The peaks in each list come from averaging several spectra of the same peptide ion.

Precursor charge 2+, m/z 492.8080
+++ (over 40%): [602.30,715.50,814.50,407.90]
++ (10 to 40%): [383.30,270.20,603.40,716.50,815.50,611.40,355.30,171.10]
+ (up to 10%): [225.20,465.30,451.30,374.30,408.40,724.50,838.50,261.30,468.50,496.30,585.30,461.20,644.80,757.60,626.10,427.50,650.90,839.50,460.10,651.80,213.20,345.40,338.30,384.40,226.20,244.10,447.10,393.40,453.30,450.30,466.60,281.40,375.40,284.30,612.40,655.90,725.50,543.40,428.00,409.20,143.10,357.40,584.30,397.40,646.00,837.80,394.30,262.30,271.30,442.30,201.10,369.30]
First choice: GIVLLDINK [confident]
Mods: none
Calculated mass: 983.6015 Da
Share of listed intensity explained: 76%
Backbone bonds with an ion: 7 of 8
Species: Escherichia coli
Order not fixed by the main ion series: G1-I2
What each peak is:
| m/z | ion |
|---|---|
| 261.30 | y2+ |
| 374.30 | y3+ |
| 602.30 | y5+ |
| 715.50 | y6+ |
| 814.50 | y7+ |
| 407.90 | y7++ |
| 171.10 | b2+ |
| 270.20 | b3+ |
| 383.30 | b4+ |
| 496.30 | b5+ |
| 611.40 | b6+ |
| 724.50 | b7+ |
| 838.50 | b8+ |
| 244.10 | y2-NH3+ |
| 585.30 | y5-NH3+ |
| 143.10 | a2+ |
| 355.30 | a4+ |
| 384.40 | b4+ iso1 |
| 603.40 | y5+ iso1 |
| 612.40 | b6+ iso1 |
| 716.50 | y6+ iso1 |
| 725.50 | b7+ iso1 |
| 815.50 | y7+ iso1 |
| 839.50 | b8+ iso1 |

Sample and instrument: The sample comes from Escherichia coli. Ions fragmented via CID. MS2 resolution: low (0.5 m/z tolerance).